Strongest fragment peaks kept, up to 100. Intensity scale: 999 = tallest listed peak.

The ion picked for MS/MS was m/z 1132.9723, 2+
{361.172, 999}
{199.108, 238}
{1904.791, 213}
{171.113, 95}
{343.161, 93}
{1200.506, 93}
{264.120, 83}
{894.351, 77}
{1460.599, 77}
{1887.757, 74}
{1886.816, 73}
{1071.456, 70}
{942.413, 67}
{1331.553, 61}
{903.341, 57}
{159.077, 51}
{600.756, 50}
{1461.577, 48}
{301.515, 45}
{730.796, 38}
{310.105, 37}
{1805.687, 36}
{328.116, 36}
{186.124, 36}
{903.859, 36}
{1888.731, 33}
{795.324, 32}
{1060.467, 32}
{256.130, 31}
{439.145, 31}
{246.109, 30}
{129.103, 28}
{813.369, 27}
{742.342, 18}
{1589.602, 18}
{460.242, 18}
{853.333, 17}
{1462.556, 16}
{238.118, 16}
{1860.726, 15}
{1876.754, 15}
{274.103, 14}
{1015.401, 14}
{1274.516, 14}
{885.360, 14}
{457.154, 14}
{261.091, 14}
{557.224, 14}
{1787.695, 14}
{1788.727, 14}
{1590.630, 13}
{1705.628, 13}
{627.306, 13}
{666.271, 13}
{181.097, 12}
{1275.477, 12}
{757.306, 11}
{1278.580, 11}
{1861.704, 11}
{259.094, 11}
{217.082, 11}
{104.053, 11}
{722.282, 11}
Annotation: {"imm(M)": 104.053, "int(SA)": 159.077, "int(PT-28)": 171.113, "int(PT-18)": 181.097, "int(PT)": 199.108, "int(DT)": 217.082, "int(PTG-18)": 238.118, "y3-18": 246.109, "int(PTG)": 256.130, "int(EE)": 259.094, "int(EM)": 261.091, "y3": 264.120, "y4-18": 343.161, "y4": 361.172, "y5": 460.242, "int(PGSAED)": 557.224, "b11^2": 600.756, "b6": 627.306, "b12^2": 666.271, "b13-17^2": 722.282, "b13^2": 730.796, "b7": 742.342, "b14^2": 795.324, "b8": 813.369, "b16-18^2": 894.351, "b16^2": 903.341, "b9": 942.413, "b10": 1071.456, "b11": 1200.506, "b12": 1331.553, "b13": 1460.599, "b14": 1589.602, "b16-18": 1787.695, "b16": 1805.687, "b17-17": 1887.757, "b17": 1904.791}
Best candidate: K(+57.02)PGSAEDAEEEMEEDTVPTGS, moderate, 80% / KPGSAE(+57.02)DAEEEMEEDTVPTGS, very weak, 5%

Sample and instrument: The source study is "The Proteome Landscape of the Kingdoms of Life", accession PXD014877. Experimental condition: organism: Gallus gallus; fraction: high-pH fraction 7. Digested with trypsin. MS2 spectra: HCD, acquired on Q Exactive.